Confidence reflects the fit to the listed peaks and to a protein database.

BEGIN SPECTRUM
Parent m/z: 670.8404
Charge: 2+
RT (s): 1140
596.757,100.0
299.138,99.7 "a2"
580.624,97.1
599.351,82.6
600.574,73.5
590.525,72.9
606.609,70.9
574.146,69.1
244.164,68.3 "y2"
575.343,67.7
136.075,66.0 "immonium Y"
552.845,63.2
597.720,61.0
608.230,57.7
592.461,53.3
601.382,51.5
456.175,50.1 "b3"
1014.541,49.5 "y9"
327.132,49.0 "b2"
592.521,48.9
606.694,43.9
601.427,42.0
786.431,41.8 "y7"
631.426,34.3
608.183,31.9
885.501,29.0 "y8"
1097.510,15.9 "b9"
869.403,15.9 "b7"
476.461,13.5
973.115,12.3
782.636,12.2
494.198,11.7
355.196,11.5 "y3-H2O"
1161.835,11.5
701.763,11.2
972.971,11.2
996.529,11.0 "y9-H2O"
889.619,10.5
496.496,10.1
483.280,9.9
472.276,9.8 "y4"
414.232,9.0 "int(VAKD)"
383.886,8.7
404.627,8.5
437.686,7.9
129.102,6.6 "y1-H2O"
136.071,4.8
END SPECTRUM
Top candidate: YYEVAKDVEPK
Estimated confidence: firm
Modifications: none; Formula: C62H93N13O20; Calculated monoisotopic mass: 1339.6660 Da; Mass error: +0.2 ppm; Bond coverage: 5 of 10; Observed mass: 1339.666 Da

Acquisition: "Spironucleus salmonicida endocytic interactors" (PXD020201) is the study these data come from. Sample: Spironucleus salmonicida. The sample: extract: native anti-HA co-immunoprecipitation eluate. Protein cleavage by trypsin. Acquired on Orbitrap Fusion Lumos.